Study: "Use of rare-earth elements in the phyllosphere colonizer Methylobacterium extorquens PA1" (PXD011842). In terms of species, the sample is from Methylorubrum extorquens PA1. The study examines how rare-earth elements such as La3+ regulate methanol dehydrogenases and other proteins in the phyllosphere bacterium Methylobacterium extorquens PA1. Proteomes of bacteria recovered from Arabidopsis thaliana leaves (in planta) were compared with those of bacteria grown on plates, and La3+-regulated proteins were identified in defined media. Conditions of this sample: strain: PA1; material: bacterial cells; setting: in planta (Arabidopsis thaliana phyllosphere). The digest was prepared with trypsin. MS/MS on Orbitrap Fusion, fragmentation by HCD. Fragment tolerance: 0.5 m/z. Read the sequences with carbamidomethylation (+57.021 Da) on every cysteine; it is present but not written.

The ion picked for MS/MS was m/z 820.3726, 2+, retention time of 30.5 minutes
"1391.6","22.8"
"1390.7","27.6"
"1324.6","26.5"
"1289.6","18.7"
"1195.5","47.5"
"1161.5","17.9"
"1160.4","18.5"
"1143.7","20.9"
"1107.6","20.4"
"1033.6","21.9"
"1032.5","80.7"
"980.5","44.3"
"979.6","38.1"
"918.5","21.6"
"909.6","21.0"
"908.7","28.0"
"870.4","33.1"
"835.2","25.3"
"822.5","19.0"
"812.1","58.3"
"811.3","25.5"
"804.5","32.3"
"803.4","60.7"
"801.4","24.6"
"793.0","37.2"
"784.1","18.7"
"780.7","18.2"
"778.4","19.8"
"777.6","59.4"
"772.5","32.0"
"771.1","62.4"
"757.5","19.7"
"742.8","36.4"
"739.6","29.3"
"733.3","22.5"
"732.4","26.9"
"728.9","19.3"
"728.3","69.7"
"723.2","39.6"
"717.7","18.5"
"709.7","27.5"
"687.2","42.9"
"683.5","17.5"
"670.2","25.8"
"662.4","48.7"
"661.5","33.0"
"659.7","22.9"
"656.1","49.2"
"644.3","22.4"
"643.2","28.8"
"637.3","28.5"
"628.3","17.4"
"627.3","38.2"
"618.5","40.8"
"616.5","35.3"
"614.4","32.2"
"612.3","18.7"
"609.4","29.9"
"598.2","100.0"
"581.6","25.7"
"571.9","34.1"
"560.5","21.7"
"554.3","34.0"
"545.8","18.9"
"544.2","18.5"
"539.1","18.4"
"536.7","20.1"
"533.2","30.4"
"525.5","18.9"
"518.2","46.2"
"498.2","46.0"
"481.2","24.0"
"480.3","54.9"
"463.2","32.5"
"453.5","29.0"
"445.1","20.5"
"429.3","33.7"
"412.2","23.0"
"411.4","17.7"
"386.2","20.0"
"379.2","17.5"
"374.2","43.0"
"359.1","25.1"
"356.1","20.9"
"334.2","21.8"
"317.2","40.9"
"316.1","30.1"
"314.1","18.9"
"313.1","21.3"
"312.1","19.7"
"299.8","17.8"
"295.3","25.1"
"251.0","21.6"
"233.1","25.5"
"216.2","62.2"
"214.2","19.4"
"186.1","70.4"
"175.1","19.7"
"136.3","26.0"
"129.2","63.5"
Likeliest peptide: GQMESGAAHYQTFGR
Posterior probability: 90%
Other possibilities: none
Chemical formula: C69H102N22O23S; Precursor mass error: +5.9 ppm; Share of listed intensity explained: 20%; Backbone bonds with an ion: 9 of 14; Precursor neutral mass: 1638.731 Da
Peaks accounted for:
mz,ion
175.1,y1
186.1,b2
214.2,y2-18
317.2,b3
379.2,y3
480.3,y4
481.2,y4 isotope
533.2,b5
554.3,y10^2+
662.4,y12^2+
732.4,b8
811.3,precursor-18^2+
979.6,y8
1032.5,b10
1033.6,b10 isotope
1107.6,y10
1160.4,b11
1390.7,b13-18